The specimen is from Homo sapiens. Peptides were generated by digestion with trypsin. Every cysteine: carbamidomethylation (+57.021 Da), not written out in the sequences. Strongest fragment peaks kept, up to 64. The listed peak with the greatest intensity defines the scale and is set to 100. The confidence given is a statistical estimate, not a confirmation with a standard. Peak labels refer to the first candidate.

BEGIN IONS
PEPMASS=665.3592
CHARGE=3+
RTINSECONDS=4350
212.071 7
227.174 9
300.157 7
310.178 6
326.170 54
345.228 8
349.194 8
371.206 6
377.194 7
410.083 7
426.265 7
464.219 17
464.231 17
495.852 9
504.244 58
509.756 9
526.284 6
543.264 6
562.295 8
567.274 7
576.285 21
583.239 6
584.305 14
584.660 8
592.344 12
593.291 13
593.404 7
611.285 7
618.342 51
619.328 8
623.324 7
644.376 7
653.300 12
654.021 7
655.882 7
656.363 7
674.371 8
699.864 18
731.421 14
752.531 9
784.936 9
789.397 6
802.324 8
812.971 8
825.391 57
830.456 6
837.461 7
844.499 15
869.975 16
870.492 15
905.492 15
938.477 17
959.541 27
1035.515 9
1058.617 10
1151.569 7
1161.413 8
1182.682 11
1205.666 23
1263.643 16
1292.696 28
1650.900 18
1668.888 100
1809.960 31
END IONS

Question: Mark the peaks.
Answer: 345.228 y3 +VAR, 618.342 y5 +LC, 731.421 y6 +L, 844.499 y7 +L, 959.541 y8 +D, 1058.617 y9 +V, 1205.666 y10 +F, 1292.696 y11 +S, 1668.888 y15, 326.170 b3 +DPI, 789.397 b8, 1035.515 b10 +FV, 1263.643 b12 +DL, 1650.900 y15-H2O, 623.324 b12-H2O 2+, 377.194 int PAAH

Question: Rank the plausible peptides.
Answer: DPIPAAHSFVDLLLCVAR
Probability correct: 99%

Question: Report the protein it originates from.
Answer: Integrator complex assembly factor BRAT1 (BRAT1, Q6PJG6), residues 251 to 268.

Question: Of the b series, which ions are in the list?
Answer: b3, b8, b10 and b12.

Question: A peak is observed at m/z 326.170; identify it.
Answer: The signal at m/z 326.170 is annotated b3: the first 3 residues (DPI), charge 1+.